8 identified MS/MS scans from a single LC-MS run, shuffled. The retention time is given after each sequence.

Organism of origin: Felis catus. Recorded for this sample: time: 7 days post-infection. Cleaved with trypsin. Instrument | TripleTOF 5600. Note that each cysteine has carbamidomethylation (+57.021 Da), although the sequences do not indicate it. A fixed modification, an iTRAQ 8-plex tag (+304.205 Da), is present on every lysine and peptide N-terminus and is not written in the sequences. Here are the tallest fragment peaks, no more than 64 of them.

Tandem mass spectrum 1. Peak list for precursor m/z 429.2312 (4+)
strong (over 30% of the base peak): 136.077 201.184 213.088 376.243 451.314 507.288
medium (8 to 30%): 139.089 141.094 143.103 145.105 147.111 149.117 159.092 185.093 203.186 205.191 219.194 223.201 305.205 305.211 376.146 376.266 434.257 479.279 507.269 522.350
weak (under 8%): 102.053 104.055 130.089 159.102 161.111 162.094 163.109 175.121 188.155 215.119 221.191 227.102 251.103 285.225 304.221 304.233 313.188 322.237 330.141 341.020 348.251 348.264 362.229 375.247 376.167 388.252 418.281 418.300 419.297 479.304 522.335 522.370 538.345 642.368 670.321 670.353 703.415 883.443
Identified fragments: 451.314 is y1 +K, 522.350 is y2 +A, 376.243 is b1 +A, 507.288 is b2 +M, 670.353 is b3 +Y, 348.251 is a1, 479.304 is a2, 642.368 is a3, 376.146 is internal YPD, 104.055 is imm(M), 136.077 is imm(Y), 305.211 is cleaved tag
Candidate: AMYPDYFAK
Estimated confidence: confident
Eluted at 32.9 min

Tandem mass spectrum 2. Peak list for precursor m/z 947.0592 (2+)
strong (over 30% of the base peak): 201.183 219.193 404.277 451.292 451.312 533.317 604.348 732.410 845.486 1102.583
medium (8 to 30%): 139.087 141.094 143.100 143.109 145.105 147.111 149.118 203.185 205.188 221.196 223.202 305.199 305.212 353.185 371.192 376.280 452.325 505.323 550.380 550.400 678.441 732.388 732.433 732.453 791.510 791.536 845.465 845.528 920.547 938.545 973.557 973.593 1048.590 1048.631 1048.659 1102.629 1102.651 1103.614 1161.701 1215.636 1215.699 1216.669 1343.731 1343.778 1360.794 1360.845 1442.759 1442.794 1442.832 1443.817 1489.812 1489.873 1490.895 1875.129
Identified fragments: 451.312 is y1 +K, 550.380 is y2 +V, 678.441 is y3 +Q, 791.536 is y4 +L, 920.547 is y5 +E, 1048.631 is y6 +Q, 1161.701 is y7 +L, 1360.794 is y9 +AQ, 1489.873 is y10 +E, 404.277 is b1 +V, 533.317 is b2 +E, 604.348 is b3 +A, 732.410 is b4 +Q, 845.486 is b5 +L, 973.557 is b6 +Q, 1102.583 is b7 +E, 1215.699 is b8 +L, 1343.731 is b9 +Q, 1442.832 is b10 +V, 1343.778 is y9-17, 376.280 is a1, 505.323 is a2, 938.545 is precursor-17^2+, 371.192 is internal LQE, 305.212 is cleaved tag
Candidate: VEAQLQELQVK
Estimated confidence: confident
Eluted at 36.0 min

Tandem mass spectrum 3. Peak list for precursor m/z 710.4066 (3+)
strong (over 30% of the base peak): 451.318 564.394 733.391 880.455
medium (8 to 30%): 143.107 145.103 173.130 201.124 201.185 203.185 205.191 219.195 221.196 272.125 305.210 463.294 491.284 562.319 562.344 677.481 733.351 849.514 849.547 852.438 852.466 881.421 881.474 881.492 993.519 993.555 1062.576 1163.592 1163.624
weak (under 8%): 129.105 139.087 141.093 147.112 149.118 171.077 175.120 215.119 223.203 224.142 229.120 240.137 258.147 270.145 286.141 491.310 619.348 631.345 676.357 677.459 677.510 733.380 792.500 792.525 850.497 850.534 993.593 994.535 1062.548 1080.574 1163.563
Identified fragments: 451.318 is y1 +K, 564.394 is y2 +L, 677.481 is y3 +L, 792.525 is y4 +D, 849.547 is y5 +G, 491.284 is b1 +W, 562.319 is b2 +A, 619.348 is b3 +G, 733.391 is b5 +GG, 880.455 is b6 +F, 993.555 is b7 +L, 1080.574 is b8 +S, 1062.576 is b8-18, 1163.624 is b9-18, 463.294 is a1, 852.466 is a6, 173.130 is internal LS-28, 201.124 is internal LS, 272.125 is internal VGD, 305.210 is cleaved tag
Candidate: WAGGGFLSTVGDLLK
Estimated confidence: confident
Eluted at 52.7 min

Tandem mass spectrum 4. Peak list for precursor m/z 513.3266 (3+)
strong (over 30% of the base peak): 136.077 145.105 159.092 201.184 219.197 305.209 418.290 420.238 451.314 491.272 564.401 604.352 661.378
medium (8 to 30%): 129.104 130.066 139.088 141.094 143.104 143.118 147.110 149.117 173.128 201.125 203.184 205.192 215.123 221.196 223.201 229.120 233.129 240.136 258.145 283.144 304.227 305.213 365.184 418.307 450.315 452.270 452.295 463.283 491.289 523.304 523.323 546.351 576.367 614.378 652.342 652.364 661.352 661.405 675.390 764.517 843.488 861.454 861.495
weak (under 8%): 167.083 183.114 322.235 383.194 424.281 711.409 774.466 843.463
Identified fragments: 451.314 is y1 +K, 564.401 is y2 +L, 764.517 is y4 +SL, 420.238 is b1 +D, 491.272 is b2 +A, 604.352 is b3 +I, 661.378 is b4 +G, 774.466 is b5 +I, 861.495 is b6 +S, 843.488 is b6-18, 463.283 is a2, 576.367 is a3, 258.145 is internal GIS, 305.213 is cleaved tag
Candidate: DAIGISLLK
Estimated confidence: confident
Eluted at 37.2 min

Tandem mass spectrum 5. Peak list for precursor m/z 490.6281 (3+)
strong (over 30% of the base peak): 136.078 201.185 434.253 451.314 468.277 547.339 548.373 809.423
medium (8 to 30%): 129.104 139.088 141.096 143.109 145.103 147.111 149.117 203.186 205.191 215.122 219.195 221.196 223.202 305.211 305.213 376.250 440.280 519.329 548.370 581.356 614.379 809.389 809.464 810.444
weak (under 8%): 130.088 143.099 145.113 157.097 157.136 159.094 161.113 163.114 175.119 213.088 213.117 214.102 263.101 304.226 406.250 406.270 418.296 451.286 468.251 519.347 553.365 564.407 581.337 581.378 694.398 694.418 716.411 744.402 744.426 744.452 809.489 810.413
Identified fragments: 451.314 is y1 +K, 548.370 is y2 +P, 434.253 is b1 +E, 547.339 is b2 +L, 694.398 is b3 +F, 809.423 is b4 +D, 406.250 is a1, 519.347 is a2, 305.211 is cleaved tag
Candidate: ELFDIPK
Estimated confidence: confident
Eluted at 35.1 min

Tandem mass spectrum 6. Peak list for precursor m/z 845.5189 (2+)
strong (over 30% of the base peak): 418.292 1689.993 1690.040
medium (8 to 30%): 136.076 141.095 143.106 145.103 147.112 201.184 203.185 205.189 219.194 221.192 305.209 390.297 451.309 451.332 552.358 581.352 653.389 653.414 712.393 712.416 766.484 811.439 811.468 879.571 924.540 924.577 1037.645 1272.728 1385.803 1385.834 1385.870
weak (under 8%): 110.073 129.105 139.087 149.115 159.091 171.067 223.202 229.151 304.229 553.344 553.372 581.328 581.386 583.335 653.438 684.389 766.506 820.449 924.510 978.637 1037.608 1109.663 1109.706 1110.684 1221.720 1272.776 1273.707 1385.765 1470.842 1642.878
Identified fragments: 451.309 is y1 +K, 552.358 is y2 +T, 653.414 is y3 +T, 766.506 is y4 +I, 879.571 is y5 +L, 978.637 is y6 +V, 1109.706 is y7 +M, 1272.776 is y8 +Y, 418.292 is b1 +L, 581.352 is b2 +Y, 712.393 is b3 +M, 811.468 is b4 +V, 924.540 is b5 +L, 1037.645 is b6 +I, 1221.720 is b8-18, 390.297 is a1, 553.372 is a2, 684.389 is a3, 136.076 is imm(Y), 305.209 is cleaved tag
Candidate: LYMVLITTK
Estimated confidence: confident
Eluted at 48.2 min

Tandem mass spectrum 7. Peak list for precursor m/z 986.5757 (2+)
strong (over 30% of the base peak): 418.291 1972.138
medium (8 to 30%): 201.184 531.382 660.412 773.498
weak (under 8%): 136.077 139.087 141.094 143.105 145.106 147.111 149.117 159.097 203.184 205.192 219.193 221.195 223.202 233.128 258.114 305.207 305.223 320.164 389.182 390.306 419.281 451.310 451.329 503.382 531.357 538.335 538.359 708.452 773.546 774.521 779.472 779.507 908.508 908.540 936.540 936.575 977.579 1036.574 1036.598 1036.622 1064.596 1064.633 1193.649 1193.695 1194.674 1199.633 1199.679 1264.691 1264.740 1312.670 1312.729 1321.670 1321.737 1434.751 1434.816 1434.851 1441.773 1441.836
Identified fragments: 451.310 is y1 +K, 538.359 is y2 +S, 708.452 is y4 +GI, 779.507 is y5 +A, 908.540 is y6 +E, 1036.598 is y7 +Q, 1199.679 is y8 +Y, 1312.729 is y9 +L, 1441.773 is y10 +E, 418.291 is b1 +L, 531.382 is b2 +I, 660.412 is b3 +E, 773.498 is b4 +L, 936.575 is b5 +Y, 1064.633 is b6 +Q, 1193.695 is b7 +E, 1264.691 is b8 +A, 1321.737 is b9 +G, 1434.816 is b10 +I, 390.306 is a1, 503.382 is a2, 977.579 is precursor-18^2+, 136.077 is imm(Y)
Candidate: LIELYQEAGISK
Estimated confidence: confident
Eluted at 46.7 min

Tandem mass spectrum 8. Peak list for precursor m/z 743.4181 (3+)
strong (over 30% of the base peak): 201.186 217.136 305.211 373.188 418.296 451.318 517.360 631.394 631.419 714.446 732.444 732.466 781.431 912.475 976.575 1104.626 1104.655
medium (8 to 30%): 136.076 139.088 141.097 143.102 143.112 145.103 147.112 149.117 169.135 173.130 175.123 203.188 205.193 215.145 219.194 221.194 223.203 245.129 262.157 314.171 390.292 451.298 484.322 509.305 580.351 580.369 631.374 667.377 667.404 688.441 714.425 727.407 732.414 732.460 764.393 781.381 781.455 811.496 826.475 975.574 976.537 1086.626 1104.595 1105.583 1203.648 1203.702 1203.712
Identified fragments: 451.318 is y1 +K, 580.369 is y2 +E, 667.404 is y3 +S, 781.431 is y4 +N, 912.475 is y5 +M, 418.296 is b1 +I, 517.360 is b2 +V, 631.419 is b3 +N, 732.460 is b4 +T, 976.575 is b6 +PF, 1104.626 is b7 +Q, 1203.702 is b8 +V, 714.446 is b4-18, 811.496 is b5-18, 1086.626 is b7-18, 373.188 is internal PFQ, 305.211 is cleaved tag
Candidate: IVNTPFQVLMNSEK
Estimated confidence: confident
Eluted at 47.7 min